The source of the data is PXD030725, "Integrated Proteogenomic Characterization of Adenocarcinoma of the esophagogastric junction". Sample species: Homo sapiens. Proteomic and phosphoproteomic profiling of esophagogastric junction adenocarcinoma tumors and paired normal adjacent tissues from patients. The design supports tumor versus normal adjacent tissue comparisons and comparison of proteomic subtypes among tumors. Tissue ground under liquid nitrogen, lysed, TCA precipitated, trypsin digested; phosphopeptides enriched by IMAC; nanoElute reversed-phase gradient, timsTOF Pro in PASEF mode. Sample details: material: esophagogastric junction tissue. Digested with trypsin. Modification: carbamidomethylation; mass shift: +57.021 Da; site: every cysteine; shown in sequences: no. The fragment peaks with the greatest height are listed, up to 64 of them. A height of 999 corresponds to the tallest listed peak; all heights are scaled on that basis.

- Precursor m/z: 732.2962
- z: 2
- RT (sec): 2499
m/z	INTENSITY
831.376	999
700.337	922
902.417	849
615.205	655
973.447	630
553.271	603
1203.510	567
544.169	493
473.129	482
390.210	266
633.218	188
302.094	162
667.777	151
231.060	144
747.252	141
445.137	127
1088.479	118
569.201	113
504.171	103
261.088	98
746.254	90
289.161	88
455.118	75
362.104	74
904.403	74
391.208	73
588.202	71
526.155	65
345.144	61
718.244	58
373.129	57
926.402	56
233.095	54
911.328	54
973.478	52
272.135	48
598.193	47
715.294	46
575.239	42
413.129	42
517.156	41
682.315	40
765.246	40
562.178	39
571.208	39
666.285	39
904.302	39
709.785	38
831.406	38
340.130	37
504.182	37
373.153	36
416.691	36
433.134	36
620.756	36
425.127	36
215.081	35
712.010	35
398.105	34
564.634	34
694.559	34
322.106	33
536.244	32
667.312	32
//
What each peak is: 231.060: int. N[Deamidated]D, 233.095: a2, 261.088: b2, 272.135: y2-NH3, 289.161: y2, 390.210: y3, 433.134: int. MN[Deamidated]DA, 473.129: b4-H2O, 536.244: y4-NH3, 544.169: b5-H2O, 553.271: y4, 562.178: b5, 615.205: b6-H2O, 633.218: b6, 667.777: y11++, 700.337: y5, 746.254: b7-H2O, 831.376: y6, 902.417: y7, 911.328: b8, 973.447: y8, 1088.479: y9, 1203.510: y10
Top hit: EMN[Deamidated]DAAMFYTNR - very high
Mods: deamidation on N3 | Monoisotopic mass: 1462.5857 Da | Error: -5.4 ppm | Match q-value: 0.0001 | From protein: Adenylyl cyclase-associated protein 1 (CAP1, Q01518) | Position in protein: 156-167 | Organism: Homo sapiens | Observed mass: 1462.578 Da